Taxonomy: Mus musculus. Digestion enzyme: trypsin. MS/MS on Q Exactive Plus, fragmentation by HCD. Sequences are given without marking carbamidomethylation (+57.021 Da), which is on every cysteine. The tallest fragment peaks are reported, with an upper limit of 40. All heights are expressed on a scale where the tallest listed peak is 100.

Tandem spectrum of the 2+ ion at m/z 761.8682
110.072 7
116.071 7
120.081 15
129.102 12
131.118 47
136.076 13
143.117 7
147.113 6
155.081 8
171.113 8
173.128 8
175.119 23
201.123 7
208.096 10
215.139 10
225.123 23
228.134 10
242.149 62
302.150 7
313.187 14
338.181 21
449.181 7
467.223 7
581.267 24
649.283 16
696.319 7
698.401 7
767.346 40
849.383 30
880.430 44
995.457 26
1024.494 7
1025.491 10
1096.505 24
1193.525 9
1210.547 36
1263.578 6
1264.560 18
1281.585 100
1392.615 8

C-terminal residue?
The residue is arginine (R).

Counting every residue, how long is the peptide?
12 residues.

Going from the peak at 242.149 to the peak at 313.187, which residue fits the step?
The gap is 71.038, which matches alanine (A), residue mass 71.037.

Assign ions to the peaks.
175.119 (y1+) | 338.181 (y2+) | 467.223 (y3+) | 581.267 (y4+) | 767.346 (y5+) | 880.430 (y6+) | 995.457 (y7+) | 1096.505 (y8+) | 1210.547 (y9+) | 1281.585 (y10+) | 242.149 (b2+) | 313.187 (b3+) | 1193.525 (y9-NH3+) | 1263.578 (y10-H2O+) | 1264.560 (y10-NH3+) | 1392.615 (y11-NH3+) | 696.319 (y11-H2O++) | 225.123 (b2-NH3+) | 136.076 (imm. Y)

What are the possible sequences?
LQANTDLWNEYR (near certain, 99%)

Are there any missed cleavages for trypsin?
No.